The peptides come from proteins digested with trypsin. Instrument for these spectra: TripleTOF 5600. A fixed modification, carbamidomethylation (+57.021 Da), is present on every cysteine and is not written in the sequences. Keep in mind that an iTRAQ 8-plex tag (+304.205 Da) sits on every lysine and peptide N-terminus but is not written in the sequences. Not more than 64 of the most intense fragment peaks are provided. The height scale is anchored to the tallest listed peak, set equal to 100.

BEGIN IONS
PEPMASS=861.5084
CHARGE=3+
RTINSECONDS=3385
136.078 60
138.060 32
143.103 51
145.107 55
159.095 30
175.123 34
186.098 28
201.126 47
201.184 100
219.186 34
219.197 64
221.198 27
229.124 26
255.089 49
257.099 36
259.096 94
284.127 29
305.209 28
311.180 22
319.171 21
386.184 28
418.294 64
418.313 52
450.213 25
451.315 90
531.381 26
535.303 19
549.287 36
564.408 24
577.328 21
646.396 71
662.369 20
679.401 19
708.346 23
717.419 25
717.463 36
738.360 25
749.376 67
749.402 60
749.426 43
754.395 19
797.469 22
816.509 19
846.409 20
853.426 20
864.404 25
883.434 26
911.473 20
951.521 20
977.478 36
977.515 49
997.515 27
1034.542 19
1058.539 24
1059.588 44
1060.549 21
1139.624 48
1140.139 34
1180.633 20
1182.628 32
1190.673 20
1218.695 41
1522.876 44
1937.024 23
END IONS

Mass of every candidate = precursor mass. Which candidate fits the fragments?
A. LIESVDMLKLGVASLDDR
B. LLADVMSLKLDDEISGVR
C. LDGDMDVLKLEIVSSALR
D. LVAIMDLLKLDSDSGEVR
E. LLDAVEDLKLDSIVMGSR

E: LLDAVEDLKLDSIVMGSR.

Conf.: 0.99
Assigned peaks: y3 319.171 | b1 418.294 | y4 450.213 | b2 531.381 | y5 549.287 | b3 646.396 | y6 662.369 | y7 749.402 | b5 816.509 | y8-18 846.409 | y9 977.515 | y11 1522.876